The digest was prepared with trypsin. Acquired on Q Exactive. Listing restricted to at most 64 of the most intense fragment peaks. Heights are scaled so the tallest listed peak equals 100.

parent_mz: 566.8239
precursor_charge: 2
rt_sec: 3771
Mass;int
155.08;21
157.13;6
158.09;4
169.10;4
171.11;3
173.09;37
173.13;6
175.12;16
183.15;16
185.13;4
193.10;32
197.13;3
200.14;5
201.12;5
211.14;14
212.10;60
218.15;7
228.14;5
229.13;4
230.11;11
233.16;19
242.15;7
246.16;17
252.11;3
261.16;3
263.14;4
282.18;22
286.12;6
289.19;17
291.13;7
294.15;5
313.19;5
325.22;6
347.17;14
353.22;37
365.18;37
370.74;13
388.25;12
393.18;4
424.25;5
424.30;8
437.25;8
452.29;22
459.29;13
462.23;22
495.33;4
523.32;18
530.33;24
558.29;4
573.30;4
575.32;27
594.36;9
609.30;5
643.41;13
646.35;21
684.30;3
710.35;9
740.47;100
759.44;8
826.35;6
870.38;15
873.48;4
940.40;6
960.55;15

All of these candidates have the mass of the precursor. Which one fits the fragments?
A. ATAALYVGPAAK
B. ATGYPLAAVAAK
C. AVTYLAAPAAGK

Choice B (ATGYPLAAVAAK). Match counts for b and y ions: 4 for A, 12 for B and 1 for C.

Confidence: 99%
Peak labels: 740.47: y(8), 212.10: b(3)-H2O, 173.09: b(2), 365.18: a(4), 353.22: int(PLAA), 530.33: y(6), 282.18: int(PLA), 452.29: int(PLAAV), 155.08: b(2)-H2O, 523.32: int(PLAAVA), 289.19: y(3), 960.55: y(10), 643.41: y(7), 459.29: y(5), 370.74: y(8)^2, 388.25: y(4), 230.11: b(3), 242.15: int(AAV), 218.15: y(2), 313.19: int(AAVA), 200.14: y(2)-H2O, 201.12: y(2)-NH3, 393.18: b(4)